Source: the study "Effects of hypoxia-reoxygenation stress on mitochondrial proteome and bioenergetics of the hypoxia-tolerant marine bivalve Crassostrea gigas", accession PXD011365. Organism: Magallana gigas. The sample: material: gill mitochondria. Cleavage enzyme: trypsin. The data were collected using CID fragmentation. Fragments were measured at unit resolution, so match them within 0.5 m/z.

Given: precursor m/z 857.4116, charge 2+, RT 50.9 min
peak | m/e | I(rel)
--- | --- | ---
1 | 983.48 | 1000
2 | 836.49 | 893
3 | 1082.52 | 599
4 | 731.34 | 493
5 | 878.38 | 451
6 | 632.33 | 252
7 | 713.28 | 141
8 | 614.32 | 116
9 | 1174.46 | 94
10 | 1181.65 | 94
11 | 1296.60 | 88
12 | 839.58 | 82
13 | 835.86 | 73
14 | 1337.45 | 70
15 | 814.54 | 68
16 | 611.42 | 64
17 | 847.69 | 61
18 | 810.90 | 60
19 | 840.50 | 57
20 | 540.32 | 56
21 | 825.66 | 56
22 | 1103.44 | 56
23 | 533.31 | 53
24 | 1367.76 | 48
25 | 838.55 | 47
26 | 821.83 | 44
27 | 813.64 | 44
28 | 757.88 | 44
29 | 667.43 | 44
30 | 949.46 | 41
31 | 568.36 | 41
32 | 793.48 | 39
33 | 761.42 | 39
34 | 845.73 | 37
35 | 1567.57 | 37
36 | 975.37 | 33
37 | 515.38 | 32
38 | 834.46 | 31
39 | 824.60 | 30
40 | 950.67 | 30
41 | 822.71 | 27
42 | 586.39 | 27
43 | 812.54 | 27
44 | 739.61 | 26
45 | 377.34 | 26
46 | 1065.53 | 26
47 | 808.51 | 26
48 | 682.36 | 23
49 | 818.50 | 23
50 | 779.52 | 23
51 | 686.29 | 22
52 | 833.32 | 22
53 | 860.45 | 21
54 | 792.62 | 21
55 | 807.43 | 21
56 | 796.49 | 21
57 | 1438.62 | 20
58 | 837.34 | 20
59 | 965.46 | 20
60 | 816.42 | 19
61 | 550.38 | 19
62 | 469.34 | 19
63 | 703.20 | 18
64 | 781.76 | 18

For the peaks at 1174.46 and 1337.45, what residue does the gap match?
Difference 162.99, in line with tyrosine (Y) (residue mass 163.06).

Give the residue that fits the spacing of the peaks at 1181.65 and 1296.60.
Gap of 114.95 observed, consistent with residue mass 115.03 for aspartate (D).

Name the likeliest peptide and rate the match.
GAAM[Oxidation]ADVVFPGAAYTEK
Conf.: firm, 99%

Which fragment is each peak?
377.34 = y3; 515.38 = b6-H2O; 533.31 = b6; 540.32 = y4; 611.42 = y5; 614.32 = b7-H2O; 632.33 = b7; 682.36 = y6; 713.28 = b8-H2O; 731.34 = b8; 757.88 = y14 2+; 793.48 = y15 2+; 818.50 = y8-H2O; 836.49 = y8; 837.34 = y8 isotope; 860.45 = b9-H2O; 878.38 = b9; 965.46 = y9-H2O; 975.37 = b10; 983.48 = y9; 1065.53 = y10-NH3; 1082.52 = y10; 1103.44 = b12; 1174.46 = b13; 1181.65 = y11; 1296.60 = y12; 1337.45 = b14; 1367.76 = y13; 1438.62 = b15

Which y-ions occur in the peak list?
y3, y4, y5, y6, y8, y9, y10, y11, y12, y13, y14 and y15.

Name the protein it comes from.
NADH-ubiquinone oxidoreductase 75 kDa subunit, mitochondrial (CGI_10021398, K1RIT6), residues 582 to 598; number of other genes with the same peptide: 4.